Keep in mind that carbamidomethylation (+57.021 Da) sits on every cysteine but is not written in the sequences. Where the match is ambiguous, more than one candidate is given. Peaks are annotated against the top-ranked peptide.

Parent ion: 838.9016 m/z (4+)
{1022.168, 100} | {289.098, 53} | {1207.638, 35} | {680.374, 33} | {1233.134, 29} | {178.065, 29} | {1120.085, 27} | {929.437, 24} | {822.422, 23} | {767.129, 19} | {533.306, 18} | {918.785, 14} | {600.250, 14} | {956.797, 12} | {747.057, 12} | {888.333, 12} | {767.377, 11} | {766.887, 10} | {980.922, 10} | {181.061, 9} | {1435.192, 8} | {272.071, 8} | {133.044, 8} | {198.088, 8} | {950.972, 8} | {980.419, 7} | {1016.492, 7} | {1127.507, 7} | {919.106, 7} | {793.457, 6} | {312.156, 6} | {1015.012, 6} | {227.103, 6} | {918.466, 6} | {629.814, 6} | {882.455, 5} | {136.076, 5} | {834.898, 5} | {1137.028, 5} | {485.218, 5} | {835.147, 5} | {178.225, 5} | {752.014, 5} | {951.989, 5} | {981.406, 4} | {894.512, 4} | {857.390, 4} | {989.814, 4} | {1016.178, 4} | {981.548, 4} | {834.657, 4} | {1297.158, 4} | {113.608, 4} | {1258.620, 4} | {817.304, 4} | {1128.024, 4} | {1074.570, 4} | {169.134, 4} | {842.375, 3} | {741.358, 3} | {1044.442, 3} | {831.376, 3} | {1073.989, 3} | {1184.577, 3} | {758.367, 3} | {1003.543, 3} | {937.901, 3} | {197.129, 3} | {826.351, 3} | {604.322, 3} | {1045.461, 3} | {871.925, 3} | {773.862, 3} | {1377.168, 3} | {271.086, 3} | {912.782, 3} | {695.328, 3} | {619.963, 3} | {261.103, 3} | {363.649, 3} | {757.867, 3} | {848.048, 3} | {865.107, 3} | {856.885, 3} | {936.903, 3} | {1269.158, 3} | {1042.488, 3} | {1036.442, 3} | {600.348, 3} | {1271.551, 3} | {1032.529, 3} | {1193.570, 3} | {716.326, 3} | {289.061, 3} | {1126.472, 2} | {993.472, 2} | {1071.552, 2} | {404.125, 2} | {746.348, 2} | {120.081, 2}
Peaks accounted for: 533.306 y5; 680.374 y6 +F; 793.457 y7 +L; 894.512 y8 +T; 981.548 y9 +S; 1207.638 y11 +PE; 604.322 y11 2+; 882.455 y16 2+; 950.972 y17 2+ +H; 1015.012 y18 2+ +Q; 1071.552 y19 2+ +I; 1120.085 y20 2+ +P; 747.057 y20 3+; 1233.134 y22 2+ +PE; 822.422 y22 3+; 1297.158 y24 2+ +GA; 865.107 y24 3+; 1377.168 y25 2+ +C; 918.466 y25 3+; 956.797 y26 3+ +D; 989.814 y27 3+ +V; 1022.168 y28 3+ +P; 289.098 b2 +CQ; 485.218 b4 +PV; 600.250 b5 +D; 817.304 b7 +CG; 888.333 b8 +A; 766.887 y14-H2O 2+; 767.377 y14-NH3 2+; 271.086 b2-H2O; 272.071 b2-NH3; 1271.551 b23-H2O 2+; 133.044 a1; 261.103 a2; 834.657 parent-NH3 4+; 169.134 PV-CO internal; 197.129 PV internal; 227.103 PE internal; 312.156 PVD internal; 404.125 DCGA internal; 120.081 immonium F
Best candidate: CQPVDCGAPEPIQHGRVEDPESTLFGSITR, almost certain
Modified residues: only the fixed ones
Formula: C141H222N42O49S2
Theoretical neutral mass: 3351.5612 Da
Explained intensity: 62%
Order not fixed by the main ion series: C1-Q2, P9-E10, G15-D19, P20-E21, G26-R30

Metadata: The proteins were cleaved with trypsin. Instrument: Orbitrap Fusion Lumos, HCD.